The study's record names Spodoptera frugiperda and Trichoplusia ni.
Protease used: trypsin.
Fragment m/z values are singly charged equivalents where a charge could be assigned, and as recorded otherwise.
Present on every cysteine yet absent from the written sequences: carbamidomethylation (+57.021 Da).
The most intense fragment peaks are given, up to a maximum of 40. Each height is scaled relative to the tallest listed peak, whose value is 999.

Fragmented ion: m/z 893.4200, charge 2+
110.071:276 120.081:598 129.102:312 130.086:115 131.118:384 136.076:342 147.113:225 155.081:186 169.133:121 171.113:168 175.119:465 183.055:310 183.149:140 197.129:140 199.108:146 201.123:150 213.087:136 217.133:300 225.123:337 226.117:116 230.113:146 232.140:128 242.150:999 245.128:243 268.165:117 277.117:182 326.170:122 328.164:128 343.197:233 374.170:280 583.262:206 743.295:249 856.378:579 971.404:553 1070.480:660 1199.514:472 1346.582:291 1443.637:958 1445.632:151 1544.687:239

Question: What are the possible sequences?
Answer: LQTPFEVDLCGMYGR - 0.99

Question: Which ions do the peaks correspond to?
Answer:
imm. F	120.081
imm. Y	136.076
TP-CO internal	171.113
y1	175.119
TP internal	199.108
PF-CO internal	217.133
b2-NH3	225.123
QT internal	230.113
y2	232.140
b2	242.150
PF internal	245.128
FE internal	277.117
b3-NH3	326.170
b3	343.197
PFE internal	374.170
y5	583.262
y6	743.295
y7	856.378
y8	971.404
y9	1070.480
y10	1199.514
y11	1346.582
y12	1443.637
y13	1544.687

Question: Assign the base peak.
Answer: m/z 242.150 is b2: the first 2 residues (LQ), charge 1+.

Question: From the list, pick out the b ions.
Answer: b2 and b3.

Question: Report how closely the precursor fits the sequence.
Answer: Error +1.6 ppm vs. calculated m/z 893.4186.

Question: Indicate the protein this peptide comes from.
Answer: Damage-control phosphatase ARMT1 (LOC118276906, A0A9R0DYM5, Spodoptera frugiperda), residues 30 to 44.